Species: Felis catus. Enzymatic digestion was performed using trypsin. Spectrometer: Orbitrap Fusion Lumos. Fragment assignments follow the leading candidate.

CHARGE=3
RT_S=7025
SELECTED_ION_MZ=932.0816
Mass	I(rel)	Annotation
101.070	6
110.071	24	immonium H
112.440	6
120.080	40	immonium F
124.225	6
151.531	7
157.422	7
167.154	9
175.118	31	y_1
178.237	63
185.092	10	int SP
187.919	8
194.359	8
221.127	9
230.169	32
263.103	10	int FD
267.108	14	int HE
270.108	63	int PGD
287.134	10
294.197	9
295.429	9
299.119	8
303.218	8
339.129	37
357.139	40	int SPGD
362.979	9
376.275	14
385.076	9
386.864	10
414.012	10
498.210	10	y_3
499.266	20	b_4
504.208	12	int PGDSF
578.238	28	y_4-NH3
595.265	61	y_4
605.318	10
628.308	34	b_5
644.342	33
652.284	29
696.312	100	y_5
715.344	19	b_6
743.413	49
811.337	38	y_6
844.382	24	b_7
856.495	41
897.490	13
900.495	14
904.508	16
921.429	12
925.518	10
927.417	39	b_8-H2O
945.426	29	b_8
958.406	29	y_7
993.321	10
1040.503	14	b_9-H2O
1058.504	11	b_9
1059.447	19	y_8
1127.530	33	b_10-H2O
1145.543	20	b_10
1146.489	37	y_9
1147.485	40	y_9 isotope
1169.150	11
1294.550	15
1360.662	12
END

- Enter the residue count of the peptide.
  Its length is 24 residues.

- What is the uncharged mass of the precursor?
  (m/z − 1.00728) × 3 = 2793.223 Da.

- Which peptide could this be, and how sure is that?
  * ITFHESETLSPGDSFSTFDTPYC[+57.0215]R, probability 99%

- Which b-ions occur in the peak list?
  b4, b5, b6, b7, b8, b9 and b10.

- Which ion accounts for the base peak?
  That peak, m/z 696.312, is y_5: the last 5 residues (TPYCR), charge 1+.

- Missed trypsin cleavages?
  It has none.